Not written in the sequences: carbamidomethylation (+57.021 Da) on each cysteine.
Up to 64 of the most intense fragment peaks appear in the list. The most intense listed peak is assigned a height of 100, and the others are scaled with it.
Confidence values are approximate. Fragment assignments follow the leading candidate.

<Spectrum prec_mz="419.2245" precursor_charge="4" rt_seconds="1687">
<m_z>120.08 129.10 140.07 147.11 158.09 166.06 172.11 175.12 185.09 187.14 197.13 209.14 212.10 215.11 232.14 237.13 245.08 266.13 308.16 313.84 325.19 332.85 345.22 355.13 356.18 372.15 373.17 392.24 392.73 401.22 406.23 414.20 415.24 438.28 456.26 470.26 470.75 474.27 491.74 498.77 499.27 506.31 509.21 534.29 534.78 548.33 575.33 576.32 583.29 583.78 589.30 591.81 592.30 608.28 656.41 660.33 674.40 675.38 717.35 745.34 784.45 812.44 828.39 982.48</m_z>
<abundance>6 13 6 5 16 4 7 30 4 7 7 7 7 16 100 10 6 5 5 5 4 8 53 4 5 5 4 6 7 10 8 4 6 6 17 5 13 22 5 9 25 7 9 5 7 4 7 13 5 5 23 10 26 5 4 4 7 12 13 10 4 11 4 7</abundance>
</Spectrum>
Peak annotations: 232.14: y2, 345.22: y3, 175.12: y1, 592.30: b11-NH3++, 499.27: b9-NH3++, 589.30: y5, 474.27: y4, 456.26: y4-H2O, 158.09: y1-NH3, 215.11: y2-NH3, 576.32: b5-NH3, 717.35: y7, 470.75: b8-NH3++, 675.38: b6-NH3, 812.44: b7-NH3, 237.13: int(HV), 591.81: b11-H2O++, 498.77: b9-H2O++, 406.23: b7-H2O++, 674.40: b6-H2O, 212.10: b2-H2O, 575.33: b5-H2O, 534.78: b10-NH3++, 982.48: y9, 209.14: int(HV-CO), 245.08: int(DE), 415.24: b7++, 438.28: b4-H2O, 491.74: y9++, 470.26: b8-H2O++, 534.29: b10-H2O++, 266.13: int(HQ), 372.15: int(QGAD), 828.39: y8-NH3, 660.33: y6, 325.19: b3-H2O, 414.20: y8-H2O++
Peptide matches:
1. QTLIHVHQGADELGR [high]
Modified residues: none
Elemental formula: C71H116N24O23
Error: +2.6 ppm
Share of listed intensity explained: 76%
Bond coverage: 9 of 14
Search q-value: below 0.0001
Precursor neutral mass: 1672.869 Da
Order not shown by the fragments: Q1-V6

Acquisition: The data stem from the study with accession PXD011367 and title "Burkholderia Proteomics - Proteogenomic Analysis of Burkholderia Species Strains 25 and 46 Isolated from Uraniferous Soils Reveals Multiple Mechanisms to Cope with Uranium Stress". Taxon: Burkholderia sp. H5.7(2011). Two Burkholderia strains isolated from uranium-contaminated soil were grown in microcosms with or without uranyl nitrate to study how they cope with uranium stress. Cell proteomes from treated and untreated cultures at day 1, the time of maximum uranium depletion, were compared by label-free shotgun proteomics alongside genome sequencing. Cell pellets lysed in SDS buffer with freeze-thaw and bead beating; SDS-PAGE lanes cut into four sections, in-gel trypsin digestion; nanoLC C18 60 min gradient, Q Exactive HF data-dependent MS/MS; three technical replicates. Recorded for this sample: strain: SRS-46; genome: SAMN08567954; material: cells; treatment: untreated (no uranium); dose: 0 µM uranium; time: 1 day; medium: 4 M medium with 0.04% yeast extract. For digestion, trypsin was used.